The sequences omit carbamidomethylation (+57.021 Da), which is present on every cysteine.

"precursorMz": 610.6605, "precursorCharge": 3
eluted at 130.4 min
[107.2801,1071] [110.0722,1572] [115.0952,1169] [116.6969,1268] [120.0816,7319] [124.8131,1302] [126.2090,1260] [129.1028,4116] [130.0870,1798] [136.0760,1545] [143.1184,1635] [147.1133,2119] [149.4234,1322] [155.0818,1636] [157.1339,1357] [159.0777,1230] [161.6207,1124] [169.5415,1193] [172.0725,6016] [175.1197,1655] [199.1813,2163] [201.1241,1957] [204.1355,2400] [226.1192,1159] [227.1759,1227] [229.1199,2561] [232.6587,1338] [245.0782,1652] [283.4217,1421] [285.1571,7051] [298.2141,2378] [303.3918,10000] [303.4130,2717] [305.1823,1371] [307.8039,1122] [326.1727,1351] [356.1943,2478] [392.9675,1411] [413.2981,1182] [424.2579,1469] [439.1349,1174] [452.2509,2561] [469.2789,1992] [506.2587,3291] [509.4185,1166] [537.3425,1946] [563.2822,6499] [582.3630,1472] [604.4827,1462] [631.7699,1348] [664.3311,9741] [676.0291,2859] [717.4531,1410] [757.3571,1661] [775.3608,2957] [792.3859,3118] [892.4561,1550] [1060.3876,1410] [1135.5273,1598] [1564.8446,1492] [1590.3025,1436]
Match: NGIALLIDEVQTGGGSTGK, 0.99
Modified residues: none
Share of listed intensity explained: 44%
Cleavages seen: 13 of 18
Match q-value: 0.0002
Residues the ladder does not order: N1-G2, D8-V10, G14-S16
Identified fragments:
[107.2801,1071] [n/a] [110.0722,1572] [n/a] [115.0952,1169] [n/a] [116.6969,1268] [n/a] [120.0816,7319] [n/a] [124.8131,1302] [n/a] [126.2090,1260] [n/a] [129.1028,4116] [y1-H2O] [130.0870,1798] [y1-NH3] [136.0760,1545] [n/a] [143.1184,1635] [n/a] [147.1133,2119] [y1] [149.4234,1322] [n/a] [155.0818,1636] [n/a] [157.1339,1357] [n/a] [159.0777,1230] [n/a] [161.6207,1124] [n/a] [169.5415,1193] [n/a] [172.0725,6016] [b2] [175.1197,1655] [n/a] [199.1813,2163] [n/a] [201.1241,1957] [n/a] [204.1355,2400] [y2] [226.1192,1159] [n/a] [227.1759,1227] [n/a] [229.1199,2561] [n/a] [232.6587,1338] [n/a] [245.0782,1652] [n/a] [283.4217,1421] [n/a] [285.1571,7051] [b3] [298.2141,2378] [IAL internal] [303.3918,10000] [n/a] [303.4130,2717] [n/a] [305.1823,1371] [y3] [307.8039,1122] [n/a] [326.1727,1351] [n/a] [356.1943,2478] [b4] [392.9675,1411] [n/a] [413.2981,1182] [n/a] [424.2579,1469] [n/a] [439.1349,1174] [n/a] [452.2509,2561] [b5-NH3] [469.2789,1992] [b5] [506.2587,3291] [y6] [509.4185,1166] [n/a] [537.3425,1946] [n/a] [563.2822,6499] [y7] [582.3630,1472] [b6] [604.4827,1462] [n/a] [631.7699,1348] [n/a] [664.3311,9741] [y8] [676.0291,2859] [n/a] [717.4531,1410] [n/a] [757.3571,1661] [n/a] [775.3608,2957] [y9-NH3] [792.3859,3118] [y9] [892.4561,1550] [n/a] [1060.3876,1410] [n/a] [1135.5273,1598] [y12] [1564.8446,1492] [n/a] [1590.3025,1436] [n/a]

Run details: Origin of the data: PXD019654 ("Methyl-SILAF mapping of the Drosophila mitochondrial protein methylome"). Taxonomy: Drosophila melanogaster. The proteins had been digested by trypsin. How were the ions fragmented? By HCD.